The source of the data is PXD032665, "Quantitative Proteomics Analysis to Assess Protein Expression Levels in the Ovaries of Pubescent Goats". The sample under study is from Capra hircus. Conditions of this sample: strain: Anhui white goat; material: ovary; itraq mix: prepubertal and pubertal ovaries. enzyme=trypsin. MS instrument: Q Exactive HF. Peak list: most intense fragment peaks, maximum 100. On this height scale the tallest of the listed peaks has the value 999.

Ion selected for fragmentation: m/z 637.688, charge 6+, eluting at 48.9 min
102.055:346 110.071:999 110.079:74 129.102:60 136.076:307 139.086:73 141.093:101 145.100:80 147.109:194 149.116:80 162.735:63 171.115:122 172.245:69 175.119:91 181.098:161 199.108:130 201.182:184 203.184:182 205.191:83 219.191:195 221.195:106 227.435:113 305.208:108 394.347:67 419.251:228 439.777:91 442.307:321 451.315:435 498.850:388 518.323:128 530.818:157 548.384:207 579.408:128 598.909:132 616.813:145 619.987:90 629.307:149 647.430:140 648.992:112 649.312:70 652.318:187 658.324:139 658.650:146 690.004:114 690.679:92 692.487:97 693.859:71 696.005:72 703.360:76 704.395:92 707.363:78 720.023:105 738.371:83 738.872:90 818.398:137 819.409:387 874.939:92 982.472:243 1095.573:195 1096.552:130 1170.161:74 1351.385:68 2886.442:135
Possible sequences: {"[iTRAQ8plex]-NVADDYIHTAAC[Carbamidomethyl]LHSLALEEPTVIK[iTRAQ8plex]K[iTRAQ8plex]": "very high, 99%"}
Modifications: an iTRAQ 8-plex tag on the N-terminus, carbamidomethylation on C12, an iTRAQ 8-plex tag on K25 and an iTRAQ 8-plex tag on K26
Calculated monoisotopic mass: 3820.0961 Da
Bond coverage: 19 of 25
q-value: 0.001
Neutral mass: 3820.084 Da
Order taken from the database: A3-D4, T9-A11, A17-E20
Fragment matches: {"y1": 451.315, "y2++": 442.307, "y3++": 498.850, "y4++": 548.384, "y5++": 598.909, "y6++": 647.430, "b1": 419.251, "b2": 518.323, "b4": 704.395, "b5": 819.409, "b6": 982.472, "b7": 1095.573, "b8++": 616.813, "b11++": 738.371, "b12++": 818.398, "b13++": 874.939, "b14+++": 629.307, "b15+++": 658.324, "b16+++": 696.005, "b10-H2O++": 693.859, "int(PT)": 199.108, "imm(E)": 102.055, "imm(H)": 110.071, "imm(Y)": 136.076, "b11++ isotope": 738.872}